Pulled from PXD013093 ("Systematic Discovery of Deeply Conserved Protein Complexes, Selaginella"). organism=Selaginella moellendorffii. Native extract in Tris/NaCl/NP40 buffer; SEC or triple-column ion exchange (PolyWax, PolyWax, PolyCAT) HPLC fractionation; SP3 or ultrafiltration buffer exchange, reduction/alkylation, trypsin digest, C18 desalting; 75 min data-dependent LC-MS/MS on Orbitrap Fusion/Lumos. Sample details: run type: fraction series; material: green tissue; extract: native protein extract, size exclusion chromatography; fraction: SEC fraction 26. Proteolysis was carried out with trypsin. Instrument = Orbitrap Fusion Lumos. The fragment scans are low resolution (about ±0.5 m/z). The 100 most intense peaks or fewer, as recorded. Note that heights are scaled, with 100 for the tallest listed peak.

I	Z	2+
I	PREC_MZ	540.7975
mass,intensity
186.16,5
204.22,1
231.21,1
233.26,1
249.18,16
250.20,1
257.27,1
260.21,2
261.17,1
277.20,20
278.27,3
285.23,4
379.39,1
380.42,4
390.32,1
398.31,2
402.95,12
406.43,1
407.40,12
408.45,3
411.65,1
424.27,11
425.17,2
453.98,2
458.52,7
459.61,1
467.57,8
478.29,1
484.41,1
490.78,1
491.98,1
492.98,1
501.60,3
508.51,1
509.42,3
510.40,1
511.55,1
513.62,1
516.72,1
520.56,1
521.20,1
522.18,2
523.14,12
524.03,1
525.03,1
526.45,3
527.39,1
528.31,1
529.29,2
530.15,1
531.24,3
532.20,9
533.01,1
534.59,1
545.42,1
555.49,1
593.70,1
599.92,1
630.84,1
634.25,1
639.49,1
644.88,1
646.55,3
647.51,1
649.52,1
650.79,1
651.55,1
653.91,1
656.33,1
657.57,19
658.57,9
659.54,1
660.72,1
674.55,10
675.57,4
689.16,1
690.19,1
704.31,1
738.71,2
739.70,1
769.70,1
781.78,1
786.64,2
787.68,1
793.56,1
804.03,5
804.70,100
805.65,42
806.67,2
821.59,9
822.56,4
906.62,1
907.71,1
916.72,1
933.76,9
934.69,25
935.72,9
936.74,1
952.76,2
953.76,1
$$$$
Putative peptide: FEFLHFLK
Conf.: very strong, 99%
Modifications: none
Chemical formula: C56H77N11O11
Monoisotopic mass: 1079.5804 Da
Precursor mass error: +0.0 ppm
Matched intensity: 76%
Cleavages seen: 6 of 7
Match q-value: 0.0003
Precursor neutral mass: 1079.580 Da
Residues whose order the peaks leave open: L4-H5
Assignments: 249.18 a2 | 277.20 b2 | 402.95 y6²⁺ | 407.40 y3 | 408.45 y3+i | 424.27 b3 | 425.17 b3+i | 467.57 y7²⁺ | 509.42 a4 | 526.45 y4-H2O | 527.39 y4-H2O+i | 532.20 precursor-H2O²⁺ | 646.55 a5 | 657.57 y5 | 658.57 y5+i | 674.55 b5 | 675.57 b5+i | 786.64 y6-H2O | 804.70 y6 | 805.65 y6+i | 821.59 b6 | 822.56 b6+i | 933.76 y7 | 934.69 b7 | 935.72 b7+i